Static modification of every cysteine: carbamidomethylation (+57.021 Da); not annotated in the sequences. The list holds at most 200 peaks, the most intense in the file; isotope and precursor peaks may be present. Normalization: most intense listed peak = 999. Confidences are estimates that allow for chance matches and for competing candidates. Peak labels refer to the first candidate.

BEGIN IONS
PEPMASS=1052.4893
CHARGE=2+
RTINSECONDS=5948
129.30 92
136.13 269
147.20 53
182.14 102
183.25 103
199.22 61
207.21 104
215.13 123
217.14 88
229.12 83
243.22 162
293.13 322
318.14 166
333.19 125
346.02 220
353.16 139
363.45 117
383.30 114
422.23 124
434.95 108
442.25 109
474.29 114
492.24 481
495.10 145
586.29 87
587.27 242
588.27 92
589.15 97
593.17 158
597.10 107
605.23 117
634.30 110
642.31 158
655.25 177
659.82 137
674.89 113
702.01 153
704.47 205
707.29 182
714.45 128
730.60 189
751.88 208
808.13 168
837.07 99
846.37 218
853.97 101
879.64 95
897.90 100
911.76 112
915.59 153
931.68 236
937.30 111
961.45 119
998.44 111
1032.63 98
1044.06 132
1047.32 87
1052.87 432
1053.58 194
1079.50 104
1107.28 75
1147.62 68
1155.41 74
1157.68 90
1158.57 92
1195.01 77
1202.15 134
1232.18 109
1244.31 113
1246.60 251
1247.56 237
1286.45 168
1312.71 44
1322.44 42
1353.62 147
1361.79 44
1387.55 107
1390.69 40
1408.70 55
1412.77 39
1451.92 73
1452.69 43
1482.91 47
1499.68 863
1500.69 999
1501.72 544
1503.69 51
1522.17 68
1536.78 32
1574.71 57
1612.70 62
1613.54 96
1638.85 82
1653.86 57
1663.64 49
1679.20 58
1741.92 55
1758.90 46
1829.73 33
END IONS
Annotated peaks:
y1	147.20
y3	422.23
y6	707.29
y8	998.44
y10	1246.60
y12^2+	702.01
y13	1499.68
y14	1612.70
y15	1741.92
b4	492.24
b5	605.23
b2-18	182.14
b2-17	183.25
b3-17	346.02
b4-18	474.29
b5-18	587.27
imm Y	136.13
y10 isotope	1247.56
y13 isotope	1500.69
Proposed peptides:
- QAYELPGVTFYQGDLCDK	0.99
Modified residues: only the fixed ones
Elemental formula: C94H138N22O31S
Monoisotopic mass: 2102.9619 Da
Bond coverage: 9 of 17
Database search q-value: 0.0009
Protein's organism: Danio rerio

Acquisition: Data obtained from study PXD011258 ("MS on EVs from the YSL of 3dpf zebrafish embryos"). Taxon: Danio rerio. The study characterises extracellular vesicles (exosomes) in zebrafish using CD63-pHluorin as a marker. EVs from cultured zebrafish fibroblasts were profiled first. Then EVs from dissociated 3 dpf embryos expressing CD63-pHluorin in the yolk syncytial layer were enriched by GFP-trap and compared with a background pull-down from non-expressing control embryos. Recorded for this sample: material: extracellular vesicles. Cleaved with trypsin. Fragmentation by HCD; spectra measured on LTQ Orbitrap. Fragment tolerance: 0.5 m/z.